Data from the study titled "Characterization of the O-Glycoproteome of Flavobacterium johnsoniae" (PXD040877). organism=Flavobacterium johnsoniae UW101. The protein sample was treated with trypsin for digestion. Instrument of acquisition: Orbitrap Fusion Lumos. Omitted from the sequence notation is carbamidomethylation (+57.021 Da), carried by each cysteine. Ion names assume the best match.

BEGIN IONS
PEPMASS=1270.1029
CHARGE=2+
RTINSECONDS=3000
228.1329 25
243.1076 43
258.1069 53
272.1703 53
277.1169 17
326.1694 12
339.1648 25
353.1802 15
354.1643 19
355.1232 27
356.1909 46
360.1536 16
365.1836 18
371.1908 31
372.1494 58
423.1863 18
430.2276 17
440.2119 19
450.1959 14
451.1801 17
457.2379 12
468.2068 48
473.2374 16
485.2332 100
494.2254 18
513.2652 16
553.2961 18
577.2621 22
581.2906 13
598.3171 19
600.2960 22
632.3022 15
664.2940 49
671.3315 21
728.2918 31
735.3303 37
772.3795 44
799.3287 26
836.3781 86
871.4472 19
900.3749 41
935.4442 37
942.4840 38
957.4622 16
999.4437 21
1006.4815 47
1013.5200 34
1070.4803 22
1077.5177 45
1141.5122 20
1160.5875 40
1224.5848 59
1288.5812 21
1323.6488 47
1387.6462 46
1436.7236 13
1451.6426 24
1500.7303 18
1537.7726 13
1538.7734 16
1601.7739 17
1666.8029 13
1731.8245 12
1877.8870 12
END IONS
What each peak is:
365.1836: y3 +M(ox)AK
494.2254: y4 +E
728.2918: y6 +SM(ox)
799.3287: y7 +A
900.3749: y8 +T
999.4437: y9 +V
1070.4803: y10 +A
1141.5122: y11 +A
1288.5812: y12 +F
1451.6426: y13 +Y
228.1329: b2 +LN
356.1909: b3 +Q
485.2332: b4 +E
598.3171: b5 +I
430.2276: y4-64
577.2621: y5-64
664.2940: y6-64
735.3303: y7-64
836.3781: y8-64
935.4442: y9-64
1006.4815: y10-64
1077.5177: y11-64
1224.5848: y12-64
1387.6462: y13-64
1500.7303: y14-64
1601.7739: y15-64
1877.8870: y17-64
339.1648: b3-17
468.2068: b4-17
581.2906: b5-17
957.4622: b8-18
457.2379: a4
353.1802: int(QEI-18)
371.1908: int(QEI)
372.1494: int(NQE)
ID: LNQEIFETLYFAAVTASM(ox)EM(ox)AK - 0.99
Elemental formula: C113H175N25O37S2
Theoretical neutral mass: 2538.2022 Da
Intensity explained: 62%
Bond coverage: 14 of 21
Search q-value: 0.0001
Neutral mass: 2538.191 Da
Stretches of unproven order: L1-N2, F6-L9, S17-M18, M20-K22